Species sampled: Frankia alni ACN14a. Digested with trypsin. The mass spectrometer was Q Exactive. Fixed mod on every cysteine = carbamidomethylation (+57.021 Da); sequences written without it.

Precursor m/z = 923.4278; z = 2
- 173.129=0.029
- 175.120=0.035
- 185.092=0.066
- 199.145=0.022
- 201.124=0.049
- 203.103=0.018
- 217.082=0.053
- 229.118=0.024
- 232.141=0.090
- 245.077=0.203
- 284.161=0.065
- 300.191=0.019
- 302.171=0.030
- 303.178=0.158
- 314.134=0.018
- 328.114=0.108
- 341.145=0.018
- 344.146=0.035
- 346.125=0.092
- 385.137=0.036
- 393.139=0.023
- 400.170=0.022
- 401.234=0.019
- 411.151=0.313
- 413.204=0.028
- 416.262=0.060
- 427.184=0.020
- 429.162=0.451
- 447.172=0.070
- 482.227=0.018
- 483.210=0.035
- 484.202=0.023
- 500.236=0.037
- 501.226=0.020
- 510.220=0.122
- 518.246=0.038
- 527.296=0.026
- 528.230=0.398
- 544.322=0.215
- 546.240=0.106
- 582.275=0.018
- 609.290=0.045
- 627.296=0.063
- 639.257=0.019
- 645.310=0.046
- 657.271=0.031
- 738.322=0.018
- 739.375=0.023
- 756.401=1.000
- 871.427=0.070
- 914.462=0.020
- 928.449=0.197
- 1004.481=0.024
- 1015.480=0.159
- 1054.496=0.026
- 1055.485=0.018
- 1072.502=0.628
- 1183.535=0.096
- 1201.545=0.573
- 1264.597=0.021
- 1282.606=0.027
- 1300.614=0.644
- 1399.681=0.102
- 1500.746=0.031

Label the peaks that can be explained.
173.129: internal-TV-CO | 175.120: y1 | 185.092: internal-TT-H2O | 199.145: internal-VV | 201.124: internal-TV | 203.103: internal-TT | 217.082: a2 | 229.118: internal-VE | 232.141: y2 | 245.077: b2 | 284.161: internal-TTV-H2O | 300.191: internal-TVV | 302.171: internal-TTV | 303.178: y3 | 328.114: b3-H2O | 341.145: internal-PDQ | 346.125: b3 | 385.137: internal-GDPD | 416.262: y4 | 429.162: b4-H2O | 447.172: b4 | 518.246: a5 | 527.296: y5-NH3 | 528.230: b5-H2O | 544.322: y5 | 546.240: b5 | 627.296: b6-H2O | 645.310: b6 | 739.375: y7-NH3 | 756.401: y7 | 871.427: y8 | 928.449: y9 | 1015.480: y10 | 1054.496: y11-H2O | 1055.485: y11-NH3 | 1072.502: y11 | 1183.535: y12-H2O | 1201.545: y12 | 1282.606: y13-H2O | 1300.614: y13 | 1399.681: y14

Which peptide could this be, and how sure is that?
DETTVVEGSGDPDQIAGR
Match probability: 99%
Other possibilities: none found

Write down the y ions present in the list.
y1, y2, y3, y4, y5, y7, y8, y9, y10, y11, y12, y13 and y14.

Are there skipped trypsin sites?
Missed sites: 0.

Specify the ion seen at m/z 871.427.
The annotation at m/z 871.427 is y8, which stands for the last 8 residues (DPDQIAGR), charge 1+.